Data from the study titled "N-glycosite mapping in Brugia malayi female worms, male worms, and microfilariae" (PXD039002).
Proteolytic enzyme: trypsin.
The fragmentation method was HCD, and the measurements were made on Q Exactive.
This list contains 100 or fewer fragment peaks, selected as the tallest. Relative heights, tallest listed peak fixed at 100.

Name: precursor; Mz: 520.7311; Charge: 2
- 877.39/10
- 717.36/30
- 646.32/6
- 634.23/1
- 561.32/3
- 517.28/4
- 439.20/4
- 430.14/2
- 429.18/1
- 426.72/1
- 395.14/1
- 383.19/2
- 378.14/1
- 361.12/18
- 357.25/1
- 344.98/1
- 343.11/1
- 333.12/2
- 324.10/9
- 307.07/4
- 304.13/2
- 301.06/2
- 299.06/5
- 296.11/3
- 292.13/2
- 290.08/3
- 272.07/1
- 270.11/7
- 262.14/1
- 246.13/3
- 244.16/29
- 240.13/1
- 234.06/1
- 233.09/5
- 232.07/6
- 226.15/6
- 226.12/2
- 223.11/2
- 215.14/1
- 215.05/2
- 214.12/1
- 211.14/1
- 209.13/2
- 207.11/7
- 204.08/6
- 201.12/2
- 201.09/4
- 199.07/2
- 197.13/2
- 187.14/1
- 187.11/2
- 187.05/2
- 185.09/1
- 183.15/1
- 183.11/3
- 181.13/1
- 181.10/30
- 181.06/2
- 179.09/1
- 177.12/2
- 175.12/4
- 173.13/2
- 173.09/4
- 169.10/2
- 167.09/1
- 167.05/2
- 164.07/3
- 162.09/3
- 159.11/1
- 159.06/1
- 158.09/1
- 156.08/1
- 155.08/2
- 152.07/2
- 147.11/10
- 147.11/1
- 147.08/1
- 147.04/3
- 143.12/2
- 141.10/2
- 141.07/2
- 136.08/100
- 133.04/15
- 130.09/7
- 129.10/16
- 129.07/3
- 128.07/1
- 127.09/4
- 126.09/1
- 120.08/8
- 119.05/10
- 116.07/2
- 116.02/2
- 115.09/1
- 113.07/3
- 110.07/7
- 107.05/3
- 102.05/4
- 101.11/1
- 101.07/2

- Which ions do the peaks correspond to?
  imm K (101.11); imm E (102.05); y1-H2O+ (129.10); y1-NH3+ (130.09); imm C(cam) (133.04); imm Y (136.08); y1+ (147.11); internal AE-CO (173.09); internal LP-CO (183.15); internal AE (201.09); internal C[+57.0215]A-CO (204.08); internal LP (211.14); y2-H2O+ (226.15); internal C[+57.0215]A (232.07); y2+ (244.16); internal EC[+57.0215]-H2O (272.07); internal EC[+57.0215] (290.08); a2+ (296.11); b2+ (324.10); internal C[+57.0215]AE-H2O (343.11); y3+ (357.25); internal C[+57.0215]AE (361.12); b3+ (395.14); y7++ (439.20); y4+ (517.28); y5+ (646.32); y6+ (717.36); y7+ (877.39)

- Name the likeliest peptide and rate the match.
  - YC[+57.0215]AEC[+57.0215]LPK - high, 99%

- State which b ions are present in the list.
  b2 and b3.

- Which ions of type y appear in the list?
  y1, y2, y3, y4, y5, y6 and y7.

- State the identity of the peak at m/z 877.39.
  Peak m/z 877.39 -> y7+: the last 7 residues (CAECLPK), charge 1+.